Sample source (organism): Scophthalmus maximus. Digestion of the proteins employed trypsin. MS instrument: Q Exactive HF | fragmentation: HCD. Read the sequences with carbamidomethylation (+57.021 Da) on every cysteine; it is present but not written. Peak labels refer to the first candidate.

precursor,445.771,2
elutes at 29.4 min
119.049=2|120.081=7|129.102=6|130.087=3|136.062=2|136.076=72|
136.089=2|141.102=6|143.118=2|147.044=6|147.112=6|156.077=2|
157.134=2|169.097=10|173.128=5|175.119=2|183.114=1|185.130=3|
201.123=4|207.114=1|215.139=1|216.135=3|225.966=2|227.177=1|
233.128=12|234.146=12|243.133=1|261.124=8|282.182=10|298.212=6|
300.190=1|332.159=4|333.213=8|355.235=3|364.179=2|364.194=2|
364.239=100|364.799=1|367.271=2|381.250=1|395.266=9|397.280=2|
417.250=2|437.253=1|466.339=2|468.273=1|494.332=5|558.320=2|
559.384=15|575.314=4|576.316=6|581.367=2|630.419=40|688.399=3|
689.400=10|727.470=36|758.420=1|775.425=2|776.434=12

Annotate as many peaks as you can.
147.112 = y1; 234.146 = y2; 333.213 = y3; 559.384 = y5; 630.419 = y6; 727.470 = y7; 364.239 = y7^2; 261.124 = b2; 332.159 = b3; 558.320 = b5; 129.102 = y1-H2O; 130.087 = y1-NH3; 216.135 = y2-H2O; 215.139 = y4-NH3^2; 355.235 = y7-H2O^2; 233.128 = a2; 437.253 = p-NH3^2; 141.102 = internal PA-CO; 157.134 = internal AI-CO; 169.097 = internal PA; 185.130 = internal AI; 227.177 = internal IL; 282.182 = internal PAI; 298.212 = internal AIL; 300.190 = internal LVS; 395.266 = internal PAIL; 397.280 = internal AILV; 494.332 = internal PAILV; 581.367 = internal PAILVS; 136.076 = imm(Y)

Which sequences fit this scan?
YPAILVSK (prob. 99%)

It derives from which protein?
Hexose-6-phosphate dehydrogenase (glucose 1-dehydrogenase) (h6pd, A0A2U9BF73), residues 409 to 416 (shared; other genes: 1).

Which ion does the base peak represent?
m/z 364.239 = y7^2; the last 7 residues (PAILVSK), charge 2+.